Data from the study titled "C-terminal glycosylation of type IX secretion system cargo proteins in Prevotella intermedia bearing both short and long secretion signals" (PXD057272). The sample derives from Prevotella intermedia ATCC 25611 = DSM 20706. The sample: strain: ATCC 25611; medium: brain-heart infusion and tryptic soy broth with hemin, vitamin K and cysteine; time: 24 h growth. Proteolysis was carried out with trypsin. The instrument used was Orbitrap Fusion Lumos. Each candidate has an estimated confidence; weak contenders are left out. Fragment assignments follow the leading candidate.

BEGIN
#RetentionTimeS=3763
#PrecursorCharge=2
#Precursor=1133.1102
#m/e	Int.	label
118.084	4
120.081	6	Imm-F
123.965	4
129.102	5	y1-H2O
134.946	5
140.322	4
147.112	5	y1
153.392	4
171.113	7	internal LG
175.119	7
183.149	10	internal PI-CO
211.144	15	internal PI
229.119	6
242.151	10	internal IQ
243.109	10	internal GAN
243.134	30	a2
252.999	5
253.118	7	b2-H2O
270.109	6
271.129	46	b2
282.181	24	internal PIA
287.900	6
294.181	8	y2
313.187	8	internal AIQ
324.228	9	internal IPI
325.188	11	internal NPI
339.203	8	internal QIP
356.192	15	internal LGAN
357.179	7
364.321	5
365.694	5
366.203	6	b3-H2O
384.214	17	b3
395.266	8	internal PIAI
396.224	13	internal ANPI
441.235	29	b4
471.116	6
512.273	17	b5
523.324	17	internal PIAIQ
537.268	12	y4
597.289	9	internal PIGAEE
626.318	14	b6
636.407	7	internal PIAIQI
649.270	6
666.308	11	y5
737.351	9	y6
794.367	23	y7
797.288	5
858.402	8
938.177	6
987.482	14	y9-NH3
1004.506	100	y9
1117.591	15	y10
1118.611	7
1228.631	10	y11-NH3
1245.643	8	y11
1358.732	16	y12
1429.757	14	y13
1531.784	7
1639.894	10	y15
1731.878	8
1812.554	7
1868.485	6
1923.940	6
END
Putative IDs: {"[Acetyl]-DILGANPIAIQIPIGAEENFK": 0.90}
Mods: acetylation on the N-terminus
Chemical formula: C103H165N25O32
Theoretical neutral mass: 2264.2052 Da
Share of listed intensity explained: 81%
Bonds covered: 16 of 20
Source protein: Elongation factor G (fusA, A0A0S3UJJ2)
Taxon: Prevotella intermedia
Order taken from the database: D1-I2, P7-I8, P13-I14, E18-N19